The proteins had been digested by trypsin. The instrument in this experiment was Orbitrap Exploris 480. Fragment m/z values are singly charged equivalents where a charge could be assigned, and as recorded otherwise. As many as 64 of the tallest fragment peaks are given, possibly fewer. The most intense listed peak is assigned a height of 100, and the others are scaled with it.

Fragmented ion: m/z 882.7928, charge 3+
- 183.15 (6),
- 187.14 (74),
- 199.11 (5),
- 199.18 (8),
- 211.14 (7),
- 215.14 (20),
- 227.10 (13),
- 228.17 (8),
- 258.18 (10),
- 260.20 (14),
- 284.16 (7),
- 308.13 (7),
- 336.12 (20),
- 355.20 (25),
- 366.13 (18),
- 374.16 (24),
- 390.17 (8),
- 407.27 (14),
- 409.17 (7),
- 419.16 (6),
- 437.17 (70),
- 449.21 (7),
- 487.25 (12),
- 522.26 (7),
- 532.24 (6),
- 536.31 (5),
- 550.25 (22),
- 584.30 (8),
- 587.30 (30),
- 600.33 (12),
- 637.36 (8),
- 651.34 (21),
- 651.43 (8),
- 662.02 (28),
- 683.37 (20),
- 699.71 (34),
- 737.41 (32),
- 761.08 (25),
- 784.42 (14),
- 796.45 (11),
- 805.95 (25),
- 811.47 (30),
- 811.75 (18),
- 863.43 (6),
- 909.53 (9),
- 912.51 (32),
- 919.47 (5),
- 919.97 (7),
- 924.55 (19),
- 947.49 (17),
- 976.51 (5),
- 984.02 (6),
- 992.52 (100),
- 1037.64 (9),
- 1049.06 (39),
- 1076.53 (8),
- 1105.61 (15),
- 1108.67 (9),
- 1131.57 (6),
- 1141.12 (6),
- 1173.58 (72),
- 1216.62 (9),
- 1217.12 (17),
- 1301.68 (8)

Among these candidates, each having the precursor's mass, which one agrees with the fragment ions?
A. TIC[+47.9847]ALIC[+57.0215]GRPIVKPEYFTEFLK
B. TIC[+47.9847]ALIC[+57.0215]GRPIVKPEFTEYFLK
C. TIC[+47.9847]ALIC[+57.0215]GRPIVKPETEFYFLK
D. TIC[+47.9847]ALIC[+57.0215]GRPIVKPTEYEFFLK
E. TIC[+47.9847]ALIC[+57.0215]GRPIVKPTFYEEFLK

Answer: A

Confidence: 0.90
Assigned peaks:
PI-CO internal 183.15
a2 187.14
PE-CO internal 199.11
PI internal 211.14
b2 215.14
PE internal 227.10
VK internal 228.17
y2 260.20
IC[+47.9847]A internal 336.12
KPE internal 355.20
b3 366.13
C[+57.0215]GR internal 374.16
PEY internal 390.17
y3 407.27
a4 409.17
b4-H2O 419.16
b4 437.17
IC[+47.9847]AL internal 449.21
IC[+57.0215]GR internal 487.25
a5 522.26
b5-H2O 532.24
y4 536.31
b5 550.25
y9 2+ 587.30
y5 637.36
y10 2+ 651.34
b13 2+ 737.41
y19 3+ 761.08
y6 784.42
y13 2+ 805.95
y15 2+ 912.51
y7 947.49
y16-NH3 2+ 984.02
y16 2+ 992.52
y17 2+ 1049.06
y8 1076.53
y18 2+ 1105.61
y19 2+ 1141.12
y9 1173.58
y20 2+ 1216.62
y20 2+ 13C 1217.12
y10 1301.68